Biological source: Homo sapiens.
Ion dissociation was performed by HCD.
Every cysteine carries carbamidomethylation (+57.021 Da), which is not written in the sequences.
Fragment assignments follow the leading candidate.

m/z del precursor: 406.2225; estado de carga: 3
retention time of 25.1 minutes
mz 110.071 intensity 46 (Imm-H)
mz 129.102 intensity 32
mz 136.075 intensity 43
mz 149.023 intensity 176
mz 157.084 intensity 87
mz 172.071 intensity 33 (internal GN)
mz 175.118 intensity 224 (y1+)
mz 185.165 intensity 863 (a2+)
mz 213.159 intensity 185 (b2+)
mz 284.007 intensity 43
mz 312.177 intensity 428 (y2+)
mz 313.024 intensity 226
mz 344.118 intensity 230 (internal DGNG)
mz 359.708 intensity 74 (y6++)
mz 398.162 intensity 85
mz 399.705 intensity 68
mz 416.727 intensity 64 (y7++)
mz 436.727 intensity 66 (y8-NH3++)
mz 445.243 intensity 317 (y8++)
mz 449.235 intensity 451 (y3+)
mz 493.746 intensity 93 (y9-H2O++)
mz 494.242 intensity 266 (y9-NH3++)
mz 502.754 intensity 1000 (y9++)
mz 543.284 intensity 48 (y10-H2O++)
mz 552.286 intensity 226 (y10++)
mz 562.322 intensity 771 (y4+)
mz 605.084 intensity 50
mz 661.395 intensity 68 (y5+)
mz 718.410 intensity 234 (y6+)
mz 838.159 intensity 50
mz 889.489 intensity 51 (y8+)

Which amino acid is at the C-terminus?
Arginine [R].

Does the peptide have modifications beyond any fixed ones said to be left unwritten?
No, nothing to report.

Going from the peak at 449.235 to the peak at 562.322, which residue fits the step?
Subtraction gives 113.087, which matches the residue mass of leucine or isoleucine (L/I) (113.084).

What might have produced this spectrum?
LVDGNGVLHHR
ID confidence: high

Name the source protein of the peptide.
Endonuclease V (ENDOV, Q8N8Q3), residues 124 to 134.

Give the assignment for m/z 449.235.
Peak at m/z 449.235, assigned y3+: the last 3 residues (HHR), charge 1+.

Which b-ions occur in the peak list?
b2.